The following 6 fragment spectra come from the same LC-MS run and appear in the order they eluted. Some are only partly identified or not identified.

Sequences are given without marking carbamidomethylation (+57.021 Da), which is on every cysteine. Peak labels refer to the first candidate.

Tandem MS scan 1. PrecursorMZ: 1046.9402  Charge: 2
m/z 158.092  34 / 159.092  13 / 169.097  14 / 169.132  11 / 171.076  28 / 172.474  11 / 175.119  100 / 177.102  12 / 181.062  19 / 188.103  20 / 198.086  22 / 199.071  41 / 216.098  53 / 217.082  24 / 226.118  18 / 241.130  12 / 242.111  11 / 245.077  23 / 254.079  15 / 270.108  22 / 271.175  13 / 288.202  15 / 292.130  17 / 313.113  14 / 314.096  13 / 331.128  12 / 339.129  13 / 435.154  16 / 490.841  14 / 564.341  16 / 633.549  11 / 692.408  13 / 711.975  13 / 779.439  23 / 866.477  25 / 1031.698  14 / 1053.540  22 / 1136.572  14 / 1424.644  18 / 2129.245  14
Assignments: 175.119 is y1, 288.202 is y2, 564.341 is y4, 692.408 is y6, 779.439 is y7, 866.477 is y8, 216.098 is b2, 331.128 is b3, 158.092 is y1-NH3, 271.175 is y2-NH3, 198.086 is b2-H2O, 199.071 is b2-NH3, 313.113 is b3-H2O, 314.096 is b3-NH3, 188.103 is a2, 217.082 is int. TD, 245.077 is int. DE, 292.130 is int. GAY, 435.154 is int. FGDD
Leading candidate: NTDEFGDDM(+15.99)GESSGAYIIR (prob. 90%)
PTMs: oxidation on M9 | Calculated monoisotopic mass: 2091.8691 Da | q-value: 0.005

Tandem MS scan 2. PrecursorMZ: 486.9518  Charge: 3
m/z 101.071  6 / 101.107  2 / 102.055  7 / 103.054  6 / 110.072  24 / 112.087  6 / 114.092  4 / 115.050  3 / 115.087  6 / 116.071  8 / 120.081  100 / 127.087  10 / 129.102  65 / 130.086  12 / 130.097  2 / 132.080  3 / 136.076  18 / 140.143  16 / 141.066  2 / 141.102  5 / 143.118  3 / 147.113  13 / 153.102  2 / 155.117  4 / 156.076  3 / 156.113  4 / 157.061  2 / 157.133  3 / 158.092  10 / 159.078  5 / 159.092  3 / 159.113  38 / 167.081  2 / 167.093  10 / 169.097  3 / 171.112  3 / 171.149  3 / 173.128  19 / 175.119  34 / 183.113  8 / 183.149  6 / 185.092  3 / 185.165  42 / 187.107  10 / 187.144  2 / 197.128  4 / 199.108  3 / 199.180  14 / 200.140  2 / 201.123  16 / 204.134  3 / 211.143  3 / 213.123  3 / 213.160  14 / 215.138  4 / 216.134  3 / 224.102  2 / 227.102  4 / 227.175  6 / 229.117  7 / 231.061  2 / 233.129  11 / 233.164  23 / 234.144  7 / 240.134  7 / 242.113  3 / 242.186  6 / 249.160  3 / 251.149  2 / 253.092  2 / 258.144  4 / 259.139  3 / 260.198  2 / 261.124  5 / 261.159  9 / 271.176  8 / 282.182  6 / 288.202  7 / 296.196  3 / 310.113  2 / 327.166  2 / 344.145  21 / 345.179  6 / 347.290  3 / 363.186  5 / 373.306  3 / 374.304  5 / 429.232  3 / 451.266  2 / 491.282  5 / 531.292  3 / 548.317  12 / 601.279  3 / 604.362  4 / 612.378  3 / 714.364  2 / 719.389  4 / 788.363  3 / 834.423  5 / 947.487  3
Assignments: 147.113 is y1, 234.144 is y2, 363.186 is y3, 491.282 is y4, 604.362 is y5, 719.389 is y6, 834.423 is y7, 947.487 is y8, 213.160 is b2, 129.102 is y1-H2O, 130.086 is y1-NH3, 216.134 is y2-H2O, 345.179 is y3-H2O, 185.165 is a2, 101.107 is K immonium, 102.055 is E immonium
Leading candidate: VLLSVLDDLKESK (prob. 90%)
PTMs: none | Calculated monoisotopic mass: 1457.8341 Da | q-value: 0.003

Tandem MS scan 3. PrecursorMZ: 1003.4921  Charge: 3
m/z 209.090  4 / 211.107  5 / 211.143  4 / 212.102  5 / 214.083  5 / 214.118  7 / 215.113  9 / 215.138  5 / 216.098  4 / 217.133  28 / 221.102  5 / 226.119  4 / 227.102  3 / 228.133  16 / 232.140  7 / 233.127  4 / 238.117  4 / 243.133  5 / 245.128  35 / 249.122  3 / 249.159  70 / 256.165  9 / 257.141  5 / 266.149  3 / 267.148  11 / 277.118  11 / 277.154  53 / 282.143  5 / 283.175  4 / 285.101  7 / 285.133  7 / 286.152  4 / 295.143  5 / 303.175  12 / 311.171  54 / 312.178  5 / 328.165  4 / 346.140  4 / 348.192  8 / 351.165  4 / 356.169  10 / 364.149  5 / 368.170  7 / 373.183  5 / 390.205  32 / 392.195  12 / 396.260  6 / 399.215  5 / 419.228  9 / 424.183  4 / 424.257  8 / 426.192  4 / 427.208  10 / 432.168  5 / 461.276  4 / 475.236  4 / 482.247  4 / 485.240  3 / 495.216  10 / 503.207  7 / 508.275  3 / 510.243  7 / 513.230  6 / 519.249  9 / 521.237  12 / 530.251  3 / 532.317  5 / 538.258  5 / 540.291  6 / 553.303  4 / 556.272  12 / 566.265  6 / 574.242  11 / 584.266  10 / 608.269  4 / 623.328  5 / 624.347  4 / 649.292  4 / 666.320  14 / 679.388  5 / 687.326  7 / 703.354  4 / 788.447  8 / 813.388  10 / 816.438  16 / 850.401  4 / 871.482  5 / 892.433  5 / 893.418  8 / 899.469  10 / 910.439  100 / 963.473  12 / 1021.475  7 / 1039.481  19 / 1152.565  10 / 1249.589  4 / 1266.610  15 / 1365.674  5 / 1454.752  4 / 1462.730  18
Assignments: 232.140 is y2, 303.175 is y3, 390.205 is y4, 519.249 is y5, 666.320 is y6, 813.388 is y7, 910.439 is y8, 1039.481 is y9, 1152.565 is y10, 1266.610 is y11, 1365.674 is y12, 1462.730 is y13, 277.154 is b2, 461.276 is b4, 532.317 is b5, 679.388 is b6, 816.438 is b7, 963.473 is b8, 482.247 is b8^2, 215.113 is y2-NH3, 286.152 is y3-NH3, 373.183 is y4-NH3, 649.292 is y6-NH3, 892.433 is y8-H2O, 893.418 is y8-NH3, 1021.475 is y9-H2O, 1249.589 is y11-NH3, 899.469 is b8-CH4SO, 249.159 is a2, 788.447 is a7, 209.090 is int. EP-H2O, 214.118 is int. VN, 215.138 is int. LE-CO, 216.098 is int. GSA, 217.133 is int. PF-CO, 227.102 is int. EP, 228.133 is int. NL, 243.133 is int. LE, 245.128 is int. PF, 249.122 is int. FE-CO, 256.165 is int. IAA, 257.141 is int. FH-CO, 267.148 is int. FF-CO, 277.118 is int. FE, 282.143 is int. PPS, 285.101 is int. HM(+15.99), 285.133 is int. FH, 295.143 is int. FF, 311.171 is int. PVN, 346.140 is int. FES-H2O, 348.192 is int. YIA, 356.169 is int. AFH, 364.149 is int. FES, 392.195 is int. PFF, 419.228 is int. YIAA, 424.183 is int. FFE, 424.257 is int. PVNL, 427.208 is int. AAFH, 432.168 is int. FHM(+15.99), 503.207 is int. AFHM(+15.99), 513.230 is int. PPSSGS, 521.237 is int. EPFF, 608.269 is int. PFFES
Leading candidate: LYIAAFHM(+15.99)PPSSGSAPVNLEPFFESAGR (prob. 99%)
PTMs: oxidation on M8 | Calculated monoisotopic mass: 3007.4538 Da | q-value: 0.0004

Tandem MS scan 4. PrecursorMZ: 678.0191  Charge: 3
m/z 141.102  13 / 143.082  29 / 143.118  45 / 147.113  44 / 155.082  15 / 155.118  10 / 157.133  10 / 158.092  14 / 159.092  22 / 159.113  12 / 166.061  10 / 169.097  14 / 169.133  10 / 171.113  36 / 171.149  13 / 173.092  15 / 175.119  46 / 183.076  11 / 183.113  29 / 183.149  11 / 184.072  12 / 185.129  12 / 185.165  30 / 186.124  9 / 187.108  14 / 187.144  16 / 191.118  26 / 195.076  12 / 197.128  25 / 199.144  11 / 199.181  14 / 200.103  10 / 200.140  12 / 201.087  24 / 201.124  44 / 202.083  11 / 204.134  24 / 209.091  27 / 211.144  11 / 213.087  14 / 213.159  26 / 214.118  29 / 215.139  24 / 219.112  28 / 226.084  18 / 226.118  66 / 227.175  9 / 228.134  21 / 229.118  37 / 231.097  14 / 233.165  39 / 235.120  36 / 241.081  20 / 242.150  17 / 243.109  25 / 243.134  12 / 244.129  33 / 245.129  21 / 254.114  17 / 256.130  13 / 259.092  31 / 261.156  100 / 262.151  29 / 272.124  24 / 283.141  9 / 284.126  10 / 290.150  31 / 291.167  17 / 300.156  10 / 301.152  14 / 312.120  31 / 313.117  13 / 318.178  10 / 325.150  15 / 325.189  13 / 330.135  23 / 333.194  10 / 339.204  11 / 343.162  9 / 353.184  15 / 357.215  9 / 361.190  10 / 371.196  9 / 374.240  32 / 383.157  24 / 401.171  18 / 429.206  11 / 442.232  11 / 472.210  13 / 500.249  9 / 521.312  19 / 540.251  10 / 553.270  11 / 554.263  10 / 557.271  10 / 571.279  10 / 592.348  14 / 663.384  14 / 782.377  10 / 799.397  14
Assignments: 147.113 is y1, 261.156 is y2, 374.240 is y3, 521.312 is y4, 592.348 is y5, 663.384 is y6, 187.108 is b2, 301.152 is b3, 429.206 is b4, 500.249 is b5, 557.271 is b6, 799.397 is b8, 244.129 is y2-NH3, 357.215 is y3-NH3, 169.097 is b2-H2O, 283.141 is b3-H2O, 284.126 is b3-NH3, 540.251 is b6-NH3, 782.377 is b8-NH3, 159.113 is a2, 214.118 is int. AAA, 242.150 is int. AGL, 254.114 is int. EAA-H2O, 272.124 is int. EAA, 290.150 is int. AAF, 300.156 is int. GLE, 343.162 is int. EAAA, 361.190 is int. AAAF, 371.196 is int. AGLE, 401.171 is int. EEAA
Leading candidate: VSNQAGLEAAVEEAAAFLNK (prob. 99%)
PTMs: none | Calculated monoisotopic mass: 2031.0273 Da | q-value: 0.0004

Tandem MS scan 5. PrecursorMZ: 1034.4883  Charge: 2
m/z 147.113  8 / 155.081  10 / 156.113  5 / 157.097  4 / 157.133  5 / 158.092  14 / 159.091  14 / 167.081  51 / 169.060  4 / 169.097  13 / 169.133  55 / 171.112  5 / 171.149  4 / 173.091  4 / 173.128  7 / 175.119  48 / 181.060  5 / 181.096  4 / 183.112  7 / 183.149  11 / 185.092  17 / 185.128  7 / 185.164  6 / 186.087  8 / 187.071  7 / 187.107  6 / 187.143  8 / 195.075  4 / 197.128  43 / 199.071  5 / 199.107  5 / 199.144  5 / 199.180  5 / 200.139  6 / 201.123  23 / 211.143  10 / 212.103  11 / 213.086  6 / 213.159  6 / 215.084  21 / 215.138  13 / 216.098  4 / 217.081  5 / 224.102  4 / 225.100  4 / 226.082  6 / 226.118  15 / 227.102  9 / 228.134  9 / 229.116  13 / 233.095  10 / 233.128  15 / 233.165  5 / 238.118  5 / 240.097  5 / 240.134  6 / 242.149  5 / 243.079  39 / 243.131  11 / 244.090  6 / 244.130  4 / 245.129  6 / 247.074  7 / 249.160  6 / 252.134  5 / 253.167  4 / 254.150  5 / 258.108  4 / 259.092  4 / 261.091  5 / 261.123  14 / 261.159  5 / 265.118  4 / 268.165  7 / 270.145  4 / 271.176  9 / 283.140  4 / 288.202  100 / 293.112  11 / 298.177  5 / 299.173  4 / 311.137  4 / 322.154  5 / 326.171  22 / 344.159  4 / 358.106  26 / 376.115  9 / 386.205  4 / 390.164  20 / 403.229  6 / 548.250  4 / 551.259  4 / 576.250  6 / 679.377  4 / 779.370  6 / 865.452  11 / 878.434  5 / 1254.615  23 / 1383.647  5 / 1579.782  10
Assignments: 175.119 is y1, 288.202 is y2, 403.229 is y3, 679.377 is y5, 865.452 is y6, 1254.615 is y9, 1383.647 is y10, 1579.782 is y12, 261.091 is b2, 376.115 is b3, 158.092 is y1-NH3, 271.176 is y2-NH3, 386.205 is y3-NH3, 243.079 is b2-H2O, 358.106 is b3-H2O, 233.095 is a2, 326.171 is int. DLP, 390.164 is int. EPY, 159.091 is W immonium
Leading candidate: EMDLPVEPYEWYLDLR (prob. 99%)
PTMs: none | Calculated monoisotopic mass: 2066.9659 Da | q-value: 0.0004

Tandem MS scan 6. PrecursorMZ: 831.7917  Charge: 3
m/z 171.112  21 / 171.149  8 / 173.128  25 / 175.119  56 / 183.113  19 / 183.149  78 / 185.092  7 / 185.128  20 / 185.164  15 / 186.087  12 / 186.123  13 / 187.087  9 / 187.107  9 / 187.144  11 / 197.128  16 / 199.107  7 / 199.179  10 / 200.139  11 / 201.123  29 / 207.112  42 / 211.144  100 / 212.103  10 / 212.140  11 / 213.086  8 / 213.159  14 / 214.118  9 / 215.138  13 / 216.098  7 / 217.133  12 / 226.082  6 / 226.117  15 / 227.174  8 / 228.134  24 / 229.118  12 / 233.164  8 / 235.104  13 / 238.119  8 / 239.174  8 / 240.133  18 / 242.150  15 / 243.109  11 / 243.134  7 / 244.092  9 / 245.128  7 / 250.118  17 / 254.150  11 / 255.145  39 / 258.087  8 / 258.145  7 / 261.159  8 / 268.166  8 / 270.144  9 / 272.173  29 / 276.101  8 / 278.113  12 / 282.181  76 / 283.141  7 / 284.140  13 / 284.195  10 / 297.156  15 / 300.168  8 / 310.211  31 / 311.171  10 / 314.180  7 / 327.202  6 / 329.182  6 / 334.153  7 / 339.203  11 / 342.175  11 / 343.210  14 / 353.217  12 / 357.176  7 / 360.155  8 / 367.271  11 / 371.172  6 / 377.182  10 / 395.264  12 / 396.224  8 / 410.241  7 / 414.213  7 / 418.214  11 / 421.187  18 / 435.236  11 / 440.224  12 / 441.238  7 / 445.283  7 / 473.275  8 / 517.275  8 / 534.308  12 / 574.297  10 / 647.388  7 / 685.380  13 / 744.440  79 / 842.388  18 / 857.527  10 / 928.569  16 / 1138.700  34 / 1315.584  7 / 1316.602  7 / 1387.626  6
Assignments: 175.119 is y1, 272.173 is y2, 435.236 is y3, 534.308 is y4, 647.388 is y5, 744.440 is y6, 857.527 is y7, 928.569 is y8, 1138.700 is y10, 235.104 is b2, 421.187 is b3, 255.145 is y2-NH3, 418.214 is y3-NH3, 517.275 is y4-NH3, 207.112 is a2, 282.181 is int. APL, 310.211 is int. PLV, 353.217 is int. APLA, 377.182 is int. NYV, 395.264 is int. PLAI, 414.213 is int. WIN, 473.275 is int. PLVY
Leading candidate: SFWINYVSSLSAPLAIPLVYPR (prob. 50%) or SFWINYVSSISAPLAIPLVYPR (prob. 50%)
I/L variants: identical fragment masses.

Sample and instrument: Digestion of the proteins employed trypsin. The peptide ions were fragmented by HCD.